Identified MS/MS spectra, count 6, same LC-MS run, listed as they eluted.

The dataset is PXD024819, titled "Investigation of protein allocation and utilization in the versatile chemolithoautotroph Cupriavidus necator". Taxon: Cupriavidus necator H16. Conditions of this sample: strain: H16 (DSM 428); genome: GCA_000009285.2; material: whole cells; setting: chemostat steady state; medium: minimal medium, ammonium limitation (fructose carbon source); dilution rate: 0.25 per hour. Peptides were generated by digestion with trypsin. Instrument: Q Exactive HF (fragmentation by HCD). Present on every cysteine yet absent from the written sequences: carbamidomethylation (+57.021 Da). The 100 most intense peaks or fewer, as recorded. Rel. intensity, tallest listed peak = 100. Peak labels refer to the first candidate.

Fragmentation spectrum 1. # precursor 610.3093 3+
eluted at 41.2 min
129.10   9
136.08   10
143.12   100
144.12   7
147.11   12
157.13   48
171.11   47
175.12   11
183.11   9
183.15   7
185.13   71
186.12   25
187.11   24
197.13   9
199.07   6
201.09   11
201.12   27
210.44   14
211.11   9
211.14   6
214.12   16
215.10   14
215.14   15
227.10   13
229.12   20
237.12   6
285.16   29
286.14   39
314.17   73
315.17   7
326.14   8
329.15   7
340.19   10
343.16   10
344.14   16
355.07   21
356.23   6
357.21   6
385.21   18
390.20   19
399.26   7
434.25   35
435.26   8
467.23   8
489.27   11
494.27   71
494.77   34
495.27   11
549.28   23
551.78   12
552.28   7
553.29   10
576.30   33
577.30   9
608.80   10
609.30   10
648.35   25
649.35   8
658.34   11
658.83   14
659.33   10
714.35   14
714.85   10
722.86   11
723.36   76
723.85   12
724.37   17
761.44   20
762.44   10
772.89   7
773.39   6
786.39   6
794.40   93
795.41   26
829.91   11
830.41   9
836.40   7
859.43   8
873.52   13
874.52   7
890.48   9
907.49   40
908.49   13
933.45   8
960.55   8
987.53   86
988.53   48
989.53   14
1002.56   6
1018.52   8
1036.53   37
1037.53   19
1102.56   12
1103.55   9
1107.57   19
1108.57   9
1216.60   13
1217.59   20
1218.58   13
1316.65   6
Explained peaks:
y1 +K	147.11
y3 +MR	434.25
y4 +D	549.28
y5 +V	648.35
y6 +L	761.44
y7 +E	890.48
y8 +P	987.53
y8(2+)	494.27
y9 +D	1102.56
y9(2+)	551.78
y10 +N	1216.60
y11(2+) +V	658.34
y12(2+) +E	722.86
y14(2+) +N[Deamidated]V	829.91
b2 +GL	171.11
b3 +N[Deamidated]	286.14
b4 +V	385.21
y1-18	129.10
y12-17(2+)	714.35
a2	143.12
a4	357.21
internal-N[Deamidated]VE-18	326.14
internal-VND	329.15
internal-PEL	340.19
internal-EVN	343.16
internal-N[Deamidated]VE	344.14
a2 iso1	144.12
y3 iso1	435.26
y8(2+) iso1	494.77
y8(2+) iso2	495.27
y9(2+) iso1	552.28
y5 iso1	649.35
y12-17(2+) iso1	714.85
y6 iso1	762.44
y14(2+) iso1	830.41
y8 iso1	988.53
y8 iso2	989.53
y9 iso1	1103.55
Peptide: GLN[Deamidated]VEVNDPELVDMRK
Estimated confidence: 90%
Close rivals: GLNVEVN[Deamidated]DPELVDMRK [5%]
The fragments leave the site open.
Modified residues: deamidation on N3 | Backbone bonds with an ion: 13 of 15 | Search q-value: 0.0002 | Order not fixed by the main ion series: G1-L2, M14-R15

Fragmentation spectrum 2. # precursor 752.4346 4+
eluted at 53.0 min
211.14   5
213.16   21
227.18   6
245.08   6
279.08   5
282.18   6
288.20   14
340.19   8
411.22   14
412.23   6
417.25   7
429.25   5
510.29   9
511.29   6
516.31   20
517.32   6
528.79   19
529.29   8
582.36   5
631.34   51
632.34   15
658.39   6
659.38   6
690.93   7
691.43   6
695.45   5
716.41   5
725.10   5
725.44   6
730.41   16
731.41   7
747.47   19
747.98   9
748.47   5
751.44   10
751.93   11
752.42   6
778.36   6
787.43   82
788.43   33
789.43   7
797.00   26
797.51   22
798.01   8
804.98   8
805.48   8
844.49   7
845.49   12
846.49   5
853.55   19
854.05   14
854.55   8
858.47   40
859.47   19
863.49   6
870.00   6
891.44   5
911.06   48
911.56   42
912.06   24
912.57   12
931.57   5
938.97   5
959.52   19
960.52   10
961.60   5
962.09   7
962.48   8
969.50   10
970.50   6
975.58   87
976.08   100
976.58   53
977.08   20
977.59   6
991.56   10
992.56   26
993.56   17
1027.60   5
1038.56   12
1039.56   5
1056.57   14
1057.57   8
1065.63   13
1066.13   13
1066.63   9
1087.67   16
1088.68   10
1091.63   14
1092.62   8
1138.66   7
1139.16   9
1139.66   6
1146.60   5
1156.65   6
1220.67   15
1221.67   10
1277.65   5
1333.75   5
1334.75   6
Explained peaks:
y2 +LR	288.20
y3 +E	417.25
y4 +V	516.31
y5 +D	631.34
y6 +V	730.41
y7 +G	787.43
y8 +A	858.47
y9 +T	959.52
y10 +P	1056.57
y10(2+)	528.79
b2 +VL	213.16
b6	582.36
b7 +L	695.45
b9 +VH	931.57
b10 +R	1087.67
b13(2+) +PPV	690.93
b14(2+) +I	747.47
b15(2+) +V	797.00
b16(2+) +L	853.55
b17(2+) +D	911.06
b18(2+) +E	975.58
b22(2+)	1138.66
y10-18	1038.56
b20-18(2+)	1065.63
internal-DE	245.08
y4 iso1	517.32
y10(2+) iso1	529.29
y5 iso1	632.34
b13(2+) iso1	691.43
y6 iso1	731.41
y7 iso1	788.43
y7 iso2	789.43
b15(2+) iso1	797.51
b15(2+) iso2	798.01
b16(2+) iso1	854.05
b16(2+) iso2	854.55
y8 iso1	859.47
b17(2+) iso1	911.56
b17(2+) iso2	912.06
b17(2+) iso3	912.57
y9 iso1	960.52
b18(2+) iso1	976.08
b18(2+) iso2	976.58
b18(2+) iso3	977.08
y10-18 iso1	1039.56
y10 iso1	1057.57
b20-18(2+) iso1	1066.13
b20-18(2+) iso2	1066.63
b10 iso1	1088.68
b22(2+) iso1	1139.16
b22(2+) iso2	1139.66
Peptide: VLVAQALVHRPPVIVLDEPTAGVDVELR isolated at M+1
Estimated confidence: 99%
Modified residues: none | Backbone bonds with an ion: 19 of 27 | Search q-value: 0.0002 | Order not fixed by the main ion series: V1-L2, V3-A6, V8-H9, P11-V13, L27-R28

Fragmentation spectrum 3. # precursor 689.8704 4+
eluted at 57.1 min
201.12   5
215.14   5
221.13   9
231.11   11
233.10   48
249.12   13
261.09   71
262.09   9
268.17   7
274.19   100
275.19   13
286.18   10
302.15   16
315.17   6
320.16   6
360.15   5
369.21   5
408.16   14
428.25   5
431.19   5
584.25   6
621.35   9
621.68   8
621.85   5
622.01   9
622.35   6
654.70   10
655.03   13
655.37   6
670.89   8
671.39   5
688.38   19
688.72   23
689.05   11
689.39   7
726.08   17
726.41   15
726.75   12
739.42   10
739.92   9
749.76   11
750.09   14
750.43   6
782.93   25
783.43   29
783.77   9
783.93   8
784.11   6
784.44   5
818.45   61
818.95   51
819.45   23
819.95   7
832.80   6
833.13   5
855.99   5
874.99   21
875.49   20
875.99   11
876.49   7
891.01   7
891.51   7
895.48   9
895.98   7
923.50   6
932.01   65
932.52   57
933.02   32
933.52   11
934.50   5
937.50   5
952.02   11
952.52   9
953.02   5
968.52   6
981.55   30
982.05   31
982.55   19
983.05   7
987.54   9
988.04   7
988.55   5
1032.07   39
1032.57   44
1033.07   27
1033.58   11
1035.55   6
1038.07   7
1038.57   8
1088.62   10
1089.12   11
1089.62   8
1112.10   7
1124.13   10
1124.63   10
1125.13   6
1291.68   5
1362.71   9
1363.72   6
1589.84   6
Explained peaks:
y2 +VR	274.19
y11(2+)	621.35
y12(2+) +V	670.89
y13(2+) +H	739.42
y14(2+) +S	782.93
y15(2+) +A	818.45
y16(2+) +I	874.99
y17(2+) +N	932.01
y17(3+)	621.68
y18(2+) +V	981.55
y18(3+)	654.70
y19(2+) +T	1032.07
y20(2+) +L	1088.62
y20(3+)	726.08
y21(2+) +A	1124.13
y21(3+)	749.76
y22(3+) +T	783.43
b2 +ME	261.09
b3 +F	408.16
y17-17(2+)	923.50
a2	233.10
internal-TV	201.12
internal-LT	215.14
internal-FT-28	221.13
internal-FT-18	231.11
internal-FT	249.12
internal-TAL-18	268.17
internal-TAL	286.18
internal-FTA-18	302.15
internal-TVN	315.17
internal-FTA	320.16
internal-LTVN	428.25
b2 iso1	262.09
y2 iso1	275.19
y11(2+) iso1	621.85
y17(3+) iso1	622.01
y17(3+) iso2	622.35
y18(3+) iso1	655.03
y18(3+) iso2	655.37
y12(2+) iso1	671.39
y20(3+) iso1	726.41
y20(3+) iso2	726.75
y13(2+) iso1	739.92
y21(3+) iso1	750.09
y21(3+) iso2	750.43
y22(3+) iso1	783.77
y22(3+) iso2	784.11
y22(3+) iso3	784.44
y15(2+) iso1	818.95
y15(2+) iso2	819.45
y15(2+) iso3	819.95
y16(2+) iso1	875.49
y16(2+) iso2	875.99
y16(2+) iso3	876.49
y17(2+) iso1	932.52
y17(2+) iso2	933.02
y17(2+) iso3	933.52
y18(2+) iso1	982.05
y18(2+) iso2	982.55
y18(2+) iso3	983.05
y19(2+) iso1	1032.57
y19(2+) iso2	1033.07
y19(2+) iso3	1033.58
y20(2+) iso1	1089.12
y20(2+) iso2	1089.62
y21(2+) iso1	1124.63
y21(2+) iso2	1125.13
Peptide: MEFTALTVNIASHVATVTLNRPDVR isolated at M+1
Estimated confidence: 99%
Modified residues: none | Backbone bonds with an ion: 14 of 24 | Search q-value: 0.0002 | Order not fixed by the main ion series: M1-E2, A15-D23, V24-R25

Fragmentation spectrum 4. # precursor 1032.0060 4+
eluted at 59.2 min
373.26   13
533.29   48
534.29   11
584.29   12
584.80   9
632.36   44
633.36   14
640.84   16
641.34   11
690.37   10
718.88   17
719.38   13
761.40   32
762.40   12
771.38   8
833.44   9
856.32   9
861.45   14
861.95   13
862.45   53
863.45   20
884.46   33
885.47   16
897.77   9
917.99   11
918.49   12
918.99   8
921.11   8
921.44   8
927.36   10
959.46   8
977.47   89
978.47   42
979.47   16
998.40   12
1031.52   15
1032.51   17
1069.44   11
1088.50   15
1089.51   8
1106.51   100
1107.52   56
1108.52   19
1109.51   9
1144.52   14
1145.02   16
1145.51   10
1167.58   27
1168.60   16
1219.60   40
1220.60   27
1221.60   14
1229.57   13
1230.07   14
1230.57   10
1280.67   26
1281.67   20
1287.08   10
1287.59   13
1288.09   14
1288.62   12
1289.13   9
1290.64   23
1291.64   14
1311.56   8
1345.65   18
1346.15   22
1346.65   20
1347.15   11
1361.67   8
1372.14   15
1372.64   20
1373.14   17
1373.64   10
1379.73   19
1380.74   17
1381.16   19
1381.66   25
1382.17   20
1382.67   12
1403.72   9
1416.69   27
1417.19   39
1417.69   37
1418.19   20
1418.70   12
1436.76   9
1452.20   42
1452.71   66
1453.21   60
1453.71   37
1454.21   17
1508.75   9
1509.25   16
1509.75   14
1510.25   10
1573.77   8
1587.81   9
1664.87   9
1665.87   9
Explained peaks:
y3 +VVR	373.26
y4 +C	533.29
y5 +V	632.36
y6 +E	761.40
y7 +T	862.45
y8 +D	977.47
y9 +E	1106.51
y10 +L	1219.60
y11 +A	1290.64
y12 +A	1361.67
y21(2+)	1144.52
y23(2+) +GL	1229.57
y24(2+) +D	1287.08
y26(2+) +GL	1372.14
b7	771.38
b8 +L	884.46
b11 +PGE	1167.58
b11(2+)	584.29
b12 +I	1280.67
b12(2+)	640.84
b13 +V	1379.73
b13(2+)	690.37
b14 +G	1436.76
b14(2+)	718.88
b16 +LD	1664.87
b17(2+) +G	861.45
b18(2+) +L	917.99
b26(2+)	1345.65
b27(2+) +A	1381.16
b27(3+)	921.11
b28(2+) +A	1416.69
b29(2+) +A	1452.20
b30(2+) +L	1508.75
y8-18	959.46
y9-18	1088.50
y4 iso1	534.29
b11(2+) iso1	584.80
y5 iso1	633.36
b12(2+) iso1	641.34
b14(2+) iso1	719.38
y6 iso1	762.40
b17(2+) iso1	861.95
y7 iso1	863.45
b8 iso1	885.47
b18(2+) iso1	918.49
b18(2+) iso2	918.99
b27(3+) iso1	921.44
y8 iso1	978.47
y8 iso2	979.47
y9-18 iso1	1089.51
y9 iso1	1107.52
y9 iso2	1108.52
y9 iso3	1109.51
y21(2+) iso1	1145.02
y21(2+) iso2	1145.51
y10 iso1	1220.60
y10 iso2	1221.60
y23(2+) iso1	1230.07
y23(2+) iso2	1230.57
b12 iso1	1281.67
y24(2+) iso1	1287.59
y24(2+) iso2	1288.09
y11 iso1	1291.64
b26(2+) iso1	1346.15
b26(2+) iso2	1346.65
b26(2+) iso3	1347.15
y26(2+) iso1	1372.64
y26(2+) iso2	1373.14
y26(2+) iso3	1373.64
b13 iso1	1380.74
b27(2+) iso1	1381.66
b27(2+) iso2	1382.17
b27(2+) iso3	1382.67
b28(2+) iso1	1417.19
b28(2+) iso2	1417.69
b28(2+) iso3	1418.19
b29(2+) iso1	1452.71
b29(2+) iso2	1453.21
b29(2+) iso3	1453.71
b30(2+) iso1	1509.25
b30(2+) iso2	1509.75
b30(2+) iso3	1510.25
b16 iso1	1665.87
Peptide: SQITGFHLPGEIVGLDGLGEMQHASDAAALEDTEVCVVR isolated at M+3
Estimated confidence: 99%
Modified residues: only the fixed ones | Backbone bonds with an ion: 21 of 38 | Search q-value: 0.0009 | Order not fixed by the main ion series: S1-H7, P9-E11, G19-D26, V37-R39

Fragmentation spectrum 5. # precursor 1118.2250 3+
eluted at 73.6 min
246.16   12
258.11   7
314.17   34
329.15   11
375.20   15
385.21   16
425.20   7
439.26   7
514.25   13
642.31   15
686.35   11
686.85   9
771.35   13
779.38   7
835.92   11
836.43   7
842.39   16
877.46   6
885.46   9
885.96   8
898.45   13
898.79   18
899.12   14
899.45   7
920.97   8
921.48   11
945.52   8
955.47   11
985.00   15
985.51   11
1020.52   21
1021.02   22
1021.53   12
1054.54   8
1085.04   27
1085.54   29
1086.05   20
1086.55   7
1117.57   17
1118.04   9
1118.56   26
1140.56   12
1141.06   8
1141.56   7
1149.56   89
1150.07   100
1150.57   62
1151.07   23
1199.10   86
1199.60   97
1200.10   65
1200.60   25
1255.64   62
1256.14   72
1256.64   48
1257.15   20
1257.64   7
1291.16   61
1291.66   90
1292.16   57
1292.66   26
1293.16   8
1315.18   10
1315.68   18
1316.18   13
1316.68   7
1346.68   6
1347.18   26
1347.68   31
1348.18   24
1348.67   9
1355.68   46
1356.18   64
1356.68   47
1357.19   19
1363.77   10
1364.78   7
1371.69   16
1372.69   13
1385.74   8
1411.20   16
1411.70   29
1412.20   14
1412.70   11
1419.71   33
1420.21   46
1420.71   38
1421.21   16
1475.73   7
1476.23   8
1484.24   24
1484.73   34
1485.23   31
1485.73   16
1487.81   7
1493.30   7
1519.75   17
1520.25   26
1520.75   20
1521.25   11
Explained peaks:
y2 +AR	246.16
y3 +E	375.20
y12	1371.69
y12(2+)	686.35
y14(2+) +AD	779.38
y15(2+) +L	835.92
y16(2+) +V	885.46
y17(2+) +A	920.97
y18(2+) +Q	985.00
y19(2+) +A	1020.52
y20(2+) +E	1085.04
y21(2+) +E	1149.56
y22(2+) +V	1199.10
y23(2+) +L	1255.64
y24(2+) +A	1291.16
y25(2+) +E	1355.68
y26(2+) +Q	1419.71
y27(2+) +E	1484.24
y28(2+) +A	1519.75
b3 +AEL	314.17
b4 +A	385.21
b5 +E	514.25
b6 +Q	642.31
b7 +E	771.35
b8 +A	842.39
b9 +L	955.47
b10 +V	1054.54
y21-18(2+)	1140.56
y25-18(2+)	1346.68
y25-17(2+)	1347.18
y26-17(2+)	1411.20
internal-EQ	258.11
internal-AEQ	329.15
y12(2+) iso1	686.85
y15(2+) iso1	836.43
y16(2+) iso1	885.96
y17(2+) iso1	921.48
y18(2+) iso1	985.51
y19(2+) iso1	1021.02
y19(2+) iso2	1021.53
y20(2+) iso1	1085.54
y20(2+) iso2	1086.05
y20(2+) iso3	1086.55
y21-18(2+) iso1	1141.06
y21-18(2+) iso2	1141.56
y21(2+) iso1	1150.07
y21(2+) iso2	1150.57
y21(2+) iso3	1151.07
y22(2+) iso1	1199.60
y22(2+) iso2	1200.10
y22(2+) iso3	1200.60
y23(2+) iso1	1256.14
y23(2+) iso2	1256.64
y23(2+) iso3	1257.15
y24(2+) iso1	1291.66
y24(2+) iso2	1292.16
y24(2+) iso3	1292.66
y25-17(2+) iso1	1347.68
y25-17(2+) iso2	1348.18
y25-17(2+) iso3	1348.67
y25(2+) iso1	1356.18
y25(2+) iso2	1356.68
y25(2+) iso3	1357.19
y12 iso1	1372.69
y26-17(2+) iso1	1411.70
y26-17(2+) iso2	1412.20
y26-17(2+) iso3	1412.70
y26(2+) iso1	1420.21
y26(2+) iso2	1420.71
y26(2+) iso3	1421.21
y27(2+) iso1	1484.73
y27(2+) iso2	1485.23
y27(2+) iso3	1485.73
y28(2+) iso1	1520.25
y28(2+) iso2	1520.75
y28(2+) iso3	1521.25
Peptide: AELAEQEALVEEAQAVLADAEESVPRLDEAR isolated at M+1
Estimated confidence: 99%
Modified residues: none | Backbone bonds with an ion: 18 of 30 | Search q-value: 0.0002 | Order not fixed by the main ion series: A1-L3, A18-D19, A20-D28, A30-R31

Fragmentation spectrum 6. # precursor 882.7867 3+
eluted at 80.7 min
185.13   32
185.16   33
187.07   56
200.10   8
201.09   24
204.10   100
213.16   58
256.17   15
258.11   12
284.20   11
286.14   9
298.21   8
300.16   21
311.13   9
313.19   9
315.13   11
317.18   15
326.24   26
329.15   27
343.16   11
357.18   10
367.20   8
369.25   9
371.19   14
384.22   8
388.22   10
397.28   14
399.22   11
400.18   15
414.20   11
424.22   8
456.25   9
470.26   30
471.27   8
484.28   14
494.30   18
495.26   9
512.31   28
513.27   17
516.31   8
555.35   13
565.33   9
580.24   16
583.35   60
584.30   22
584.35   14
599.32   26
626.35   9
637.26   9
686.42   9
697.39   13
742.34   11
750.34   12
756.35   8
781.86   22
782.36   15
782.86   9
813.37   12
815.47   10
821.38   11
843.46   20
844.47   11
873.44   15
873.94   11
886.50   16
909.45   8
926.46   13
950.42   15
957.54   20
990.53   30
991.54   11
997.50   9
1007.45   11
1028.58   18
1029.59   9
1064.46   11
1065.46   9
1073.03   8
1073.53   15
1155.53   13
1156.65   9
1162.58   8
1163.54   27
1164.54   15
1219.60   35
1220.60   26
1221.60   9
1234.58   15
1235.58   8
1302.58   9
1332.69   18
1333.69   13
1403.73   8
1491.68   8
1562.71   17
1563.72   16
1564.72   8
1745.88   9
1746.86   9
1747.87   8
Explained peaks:
y4	516.31
y6 +AV	686.42
y7 +E	815.47
y8 +A	886.50
y9 +A	957.54
y10 +A	1028.58
b4	343.16
b5 +L	456.25
b7 +VA	626.35
y9-18(2+)	470.26
y10 iso1	1029.59
Peptide: GGDLLVAEDGSFVEVQAAAEAVLEVR isolated at M+2
Estimated confidence: 90%
Modified residues: none | Backbone bonds with an ion: 9 of 25 | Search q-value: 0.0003 | Order not fixed by the main ion series: G1-L4, V6-A7, E8-Q16, A21-V22, L23-R26